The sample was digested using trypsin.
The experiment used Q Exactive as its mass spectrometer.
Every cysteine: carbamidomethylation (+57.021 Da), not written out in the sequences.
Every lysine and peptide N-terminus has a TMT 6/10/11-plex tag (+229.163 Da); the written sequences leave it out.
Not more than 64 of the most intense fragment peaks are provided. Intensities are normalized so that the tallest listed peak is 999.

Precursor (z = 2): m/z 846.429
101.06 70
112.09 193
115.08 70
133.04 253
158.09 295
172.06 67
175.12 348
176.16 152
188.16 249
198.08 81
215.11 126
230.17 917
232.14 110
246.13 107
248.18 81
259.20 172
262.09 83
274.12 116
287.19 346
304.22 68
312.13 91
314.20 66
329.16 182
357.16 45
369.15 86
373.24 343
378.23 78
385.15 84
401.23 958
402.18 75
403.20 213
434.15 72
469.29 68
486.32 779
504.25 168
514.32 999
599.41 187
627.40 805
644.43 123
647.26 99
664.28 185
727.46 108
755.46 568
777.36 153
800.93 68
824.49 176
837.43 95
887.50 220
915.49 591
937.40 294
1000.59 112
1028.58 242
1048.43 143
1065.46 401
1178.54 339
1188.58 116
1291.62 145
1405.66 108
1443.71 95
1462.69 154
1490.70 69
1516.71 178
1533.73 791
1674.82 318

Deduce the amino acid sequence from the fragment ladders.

Precursor m/z 846.429 at 2+ works out to 1690.843 Da neutral mass.

y ladder as read from the C-terminus, with water plus a proton (19.018) as the base:
y1 175.12: +156.10 = R
y2 232.14: +57.02 = G
y4 403.20: +171.06 = a gap (could be G + N, in either order)
y5 504.25: +101.05 = T
y6 664.28: +160.03 = C(+57.02)
y7 777.36: +113.08 = L/I
y8 937.40: +160.04 = C(+57.02)
y9 1065.46: +128.06 = Q
y10 1178.54: +113.08 = L/I
y11 1291.62: +113.08 = L/I
y12 1405.66: +114.04 = N
Last y ion to whole peptide (MH+): 286.19 = G with the terminal +229.16

b series from the N-terminal end, starting value H+ (1.007):
b1 287.19: +286.18 = G with the terminal +229.16
b2 401.23: +114.04 = N
b3 514.32: +113.09 = L/I
b4 627.40: +113.08 = L/I
b5 755.46: +128.06 = Q
b6 915.49: +160.03 = C(+57.02)
b7 1028.58: +113.09 = L/I

From these steps alone: GNLLQCLCT[gap 171.06]GR. L stands for leucine or isoleucine, which have the same mass.

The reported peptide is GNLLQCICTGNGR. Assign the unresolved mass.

GN weighs 171.064, for the gap of 171.06.
Calculated mass 1690.845 Da; observed 1690.843 Da.

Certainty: 99%
Peak annotations:
y1: 175.12
y2: 232.14
y4: 403.20
y5: 504.25
y6: 664.28
y7: 777.36
y8: 937.40
y9: 1065.46
y10: 1178.54
y11: 1291.62
y12: 1405.66
b1: 287.19
b2: 401.23
b3: 514.32
b4: 627.40
b5: 755.46
b6: 915.49
b7: 1028.58
y1-17: 158.09
y2-17: 215.11
y3-17: 329.16
y6-17: 647.26
y9-17: 1048.43
a1: 259.20
a2: 373.24
a3: 486.32
a4: 599.41
a5: 727.46
a6: 887.50
a7: 1000.59
parent-18^2: 837.43
internal-CI-28: 246.13
internal-CT: 262.09
internal-CI: 274.12
internal-LQC: 402.18
internal-CIC: 434.15
imm R-17: 112.09
imm C(cam): 133.04
intact tag: 230.17